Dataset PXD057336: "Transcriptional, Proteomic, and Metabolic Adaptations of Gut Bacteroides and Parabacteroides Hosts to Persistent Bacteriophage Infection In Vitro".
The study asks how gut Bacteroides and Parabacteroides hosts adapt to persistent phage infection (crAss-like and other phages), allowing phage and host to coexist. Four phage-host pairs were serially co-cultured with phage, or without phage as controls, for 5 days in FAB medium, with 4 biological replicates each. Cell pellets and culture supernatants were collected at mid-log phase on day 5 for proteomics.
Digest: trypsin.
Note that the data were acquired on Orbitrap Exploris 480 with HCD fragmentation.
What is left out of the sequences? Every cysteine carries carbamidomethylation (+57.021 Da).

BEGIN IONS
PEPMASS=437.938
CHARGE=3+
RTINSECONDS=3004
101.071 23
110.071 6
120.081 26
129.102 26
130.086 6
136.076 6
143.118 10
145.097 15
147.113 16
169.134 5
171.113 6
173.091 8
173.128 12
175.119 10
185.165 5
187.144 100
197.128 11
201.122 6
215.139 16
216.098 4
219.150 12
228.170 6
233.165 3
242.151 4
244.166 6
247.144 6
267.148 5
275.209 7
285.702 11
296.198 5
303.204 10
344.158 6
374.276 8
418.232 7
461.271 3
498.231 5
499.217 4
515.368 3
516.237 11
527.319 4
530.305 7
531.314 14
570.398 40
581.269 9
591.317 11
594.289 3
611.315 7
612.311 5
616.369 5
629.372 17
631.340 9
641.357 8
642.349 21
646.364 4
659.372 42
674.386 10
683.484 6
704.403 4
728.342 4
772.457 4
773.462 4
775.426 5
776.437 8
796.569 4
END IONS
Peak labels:
m/z 147.113: y1
m/z 275.209: y2
m/z 374.276: y3
m/z 570.398: y5
m/z 285.702: y5²⁺
m/z 683.484: y6
m/z 796.569: y7
m/z 173.091: b2
m/z 516.237: b5
m/z 129.102: y1-H2O
m/z 130.086: y1-NH3
m/z 498.231: b5-H2O
m/z 499.217: b5-NH3
m/z 611.315: b6-H2O
m/z 612.311: b6-NH3
m/z 145.097: a2
m/z 296.198: int. PVV
m/z 344.158: int. TNQ
m/z 101.071: Q immonium
Putative peptide: TATNQLLPVVKK
Est. probability: 99%
Calculated monoisotopic mass: 1310.7922 Da; Precursor neutral mass: 1310.792 Da; Stretches of unproven order: T1-A2, T3-Q5, P8-V9